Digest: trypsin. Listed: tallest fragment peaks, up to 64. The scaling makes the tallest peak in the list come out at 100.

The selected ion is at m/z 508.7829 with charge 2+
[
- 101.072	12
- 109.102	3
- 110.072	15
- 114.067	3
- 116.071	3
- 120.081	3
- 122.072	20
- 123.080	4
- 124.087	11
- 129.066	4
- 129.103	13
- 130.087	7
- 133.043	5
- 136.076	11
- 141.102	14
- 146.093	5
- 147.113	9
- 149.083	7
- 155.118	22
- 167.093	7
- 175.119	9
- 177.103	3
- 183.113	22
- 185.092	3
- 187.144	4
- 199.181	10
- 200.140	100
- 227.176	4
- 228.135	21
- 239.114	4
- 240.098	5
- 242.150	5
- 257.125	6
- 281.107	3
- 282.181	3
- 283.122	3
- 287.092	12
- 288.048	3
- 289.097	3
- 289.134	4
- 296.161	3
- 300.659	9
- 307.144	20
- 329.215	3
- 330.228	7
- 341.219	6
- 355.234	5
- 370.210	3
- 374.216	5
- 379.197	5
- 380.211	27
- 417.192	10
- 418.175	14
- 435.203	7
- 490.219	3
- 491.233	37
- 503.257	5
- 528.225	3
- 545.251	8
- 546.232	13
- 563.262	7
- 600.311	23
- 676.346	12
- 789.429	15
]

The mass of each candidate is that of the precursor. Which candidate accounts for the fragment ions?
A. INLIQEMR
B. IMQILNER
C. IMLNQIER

It is A, INLIQEMR. Counting the matched b and y ions gives 7 for A, 1 for B and 2 for C.

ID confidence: firm, 99%
Interpreted peaks: a2 (200.140) | b2 (228.135) | y6 (789.429) | y3-NH3 (418.175) | y4-NH3 (546.232) | y5 (676.346) | Imm-Q (101.072) | y3-H2O (417.192) | y1 (175.119) | y4-H2O (545.251) | y4 (563.262) | y3 (435.203) | b3 (341.219) | LIQ internal (355.234) | y2-NH3 (289.134)